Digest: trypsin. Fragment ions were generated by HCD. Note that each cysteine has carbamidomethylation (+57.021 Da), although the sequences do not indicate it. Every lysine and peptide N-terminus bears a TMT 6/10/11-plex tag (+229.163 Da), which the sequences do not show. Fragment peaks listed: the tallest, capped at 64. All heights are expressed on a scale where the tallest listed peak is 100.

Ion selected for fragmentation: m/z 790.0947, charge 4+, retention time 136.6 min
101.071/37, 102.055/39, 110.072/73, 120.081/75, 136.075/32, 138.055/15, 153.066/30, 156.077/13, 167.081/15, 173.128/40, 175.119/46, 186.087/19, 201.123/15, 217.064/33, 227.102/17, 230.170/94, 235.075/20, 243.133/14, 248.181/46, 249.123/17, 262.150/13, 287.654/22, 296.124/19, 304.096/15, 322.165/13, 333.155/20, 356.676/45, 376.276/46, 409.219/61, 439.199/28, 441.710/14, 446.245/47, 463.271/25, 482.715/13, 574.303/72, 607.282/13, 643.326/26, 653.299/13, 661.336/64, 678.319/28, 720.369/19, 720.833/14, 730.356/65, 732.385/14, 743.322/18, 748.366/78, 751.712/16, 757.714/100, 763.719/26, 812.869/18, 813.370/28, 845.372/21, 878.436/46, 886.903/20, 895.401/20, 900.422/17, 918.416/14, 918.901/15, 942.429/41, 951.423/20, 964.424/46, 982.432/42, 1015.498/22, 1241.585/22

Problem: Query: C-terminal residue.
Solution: The residue is arginine (R).

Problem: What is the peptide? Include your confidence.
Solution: SEQSSM(ox)SIEFGQES(ph)PEHSLAM(ox)DFSR
Certainty: very likely
Not ruled out: none

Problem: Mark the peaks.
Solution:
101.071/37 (Imm-Q), 102.055/39 (Imm-E), 110.072/73 (Imm-H), 120.081/75 (Imm-F), 136.075/32 (?), 138.055/15 (?), 153.066/30 (?), 156.077/13 (?), 167.081/15 (?), 173.128/40 (?), 175.119/46 (y_1), 186.087/19 (?), 201.123/15 (?), 217.064/33 (?), 227.102/17 (?), 230.170/94 (cleaved tag), 235.075/20 (?), 243.133/14 (?), 248.181/46 (?), 249.123/17 (?), 262.150/13 (y_2), 287.654/22 (?), 296.124/19 (?), 304.096/15 (?), 322.165/13 (?), 333.155/20 (internal FGQ), 356.676/45 (?), 376.276/46 (?), 409.219/61 (y_3), 439.199/28 (?), 441.710/14 (?), 446.245/47 (b_2), 463.271/25 (?), 482.715/13 (?), 574.303/72 (b_3), 607.282/13 (y_5-CH4SO), 643.326/26 (b_4-H2O), 653.299/13 (y_11++), 661.336/64 (b_4), 678.319/28 (y_6-CH4SO), 720.369/19 (a_5), 720.833/14 (?), 730.356/65 (b_5-H2O), 732.385/14 (?), 743.322/18 (?), 748.366/78 (b_5), 751.712/16 (?), 757.714/100 (?), 763.719/26 (?), 812.869/18 (?), 813.370/28 (?), 845.372/21 (?), 878.436/46 (y_8-CH4SO), 886.903/20 (?), 895.401/20 (b_6), 900.422/17 (?), 918.416/14 (?), 918.901/15 (?), 942.429/41 (y_8), 951.423/20 (?), 964.424/46 (b_7-H2O), 982.432/42 (b_7), 1015.498/22 (y_9-CH4SO), 1241.585/22 (y_11-CH4SO)

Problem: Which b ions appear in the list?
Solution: b2, b3, b4, b5, b6 and b7.